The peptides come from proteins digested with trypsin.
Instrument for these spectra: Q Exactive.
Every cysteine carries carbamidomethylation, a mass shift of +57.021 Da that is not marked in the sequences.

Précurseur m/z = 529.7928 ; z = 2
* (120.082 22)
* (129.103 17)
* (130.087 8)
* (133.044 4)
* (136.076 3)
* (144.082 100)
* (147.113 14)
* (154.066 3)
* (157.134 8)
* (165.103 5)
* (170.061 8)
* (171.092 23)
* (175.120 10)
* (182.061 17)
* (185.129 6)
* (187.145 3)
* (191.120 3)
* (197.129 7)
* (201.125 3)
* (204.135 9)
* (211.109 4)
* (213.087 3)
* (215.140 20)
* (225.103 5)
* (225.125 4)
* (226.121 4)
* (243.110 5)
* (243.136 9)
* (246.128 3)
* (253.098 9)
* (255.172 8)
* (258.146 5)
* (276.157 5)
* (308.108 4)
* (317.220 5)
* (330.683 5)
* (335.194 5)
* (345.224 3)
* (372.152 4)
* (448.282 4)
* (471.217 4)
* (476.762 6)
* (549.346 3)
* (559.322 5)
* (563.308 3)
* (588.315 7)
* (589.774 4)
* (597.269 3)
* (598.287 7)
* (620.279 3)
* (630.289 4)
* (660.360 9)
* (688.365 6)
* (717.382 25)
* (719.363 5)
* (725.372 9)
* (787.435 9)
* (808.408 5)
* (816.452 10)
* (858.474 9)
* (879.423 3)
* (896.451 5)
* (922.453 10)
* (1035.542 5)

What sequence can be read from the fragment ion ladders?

A neutral mass of 1057.571 Da follows from the precursor at m/z 529.7928 with charge 2+.

From the C-terminus, the y series, with water plus one proton (19.018) as its origin:
y1 147.113: +128.095 = K
y3 335.194: +188.081 = a gap that could be G + M, or S + T
y4 448.282: +113.088 = L/I
y5 563.308: +115.026 = D
y6 660.360: +97.052 = P
y7 717.382: +57.022 = G
y8 816.452: +99.070 = V
From the end of the y ladder to the whole peptide (MH+): 242.13 = a gap that could be E + L/I, or K + N

Sequence with mass gaps: {242.13}VGPDL{188.081}K. L = Leu or Ile.

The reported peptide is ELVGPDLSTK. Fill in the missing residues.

242.13: EL, 242.127 by calculation
188.081: ST, 188.080 by calculation
Peptide mass: 1057.566 Da (calculated).

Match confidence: 99%
Identified fragments:
m/z 129.103: y1-H2O
m/z 130.087: y1-NH3
m/z 147.113: y1
m/z 215.140: a2
m/z 225.125: b2-H2O
m/z 243.136: b2
m/z 330.683: y6++
m/z 335.194: y3
m/z 448.282: y4
m/z 563.308: y5
m/z 660.360: y6
m/z 717.382: y7
m/z 816.452: y8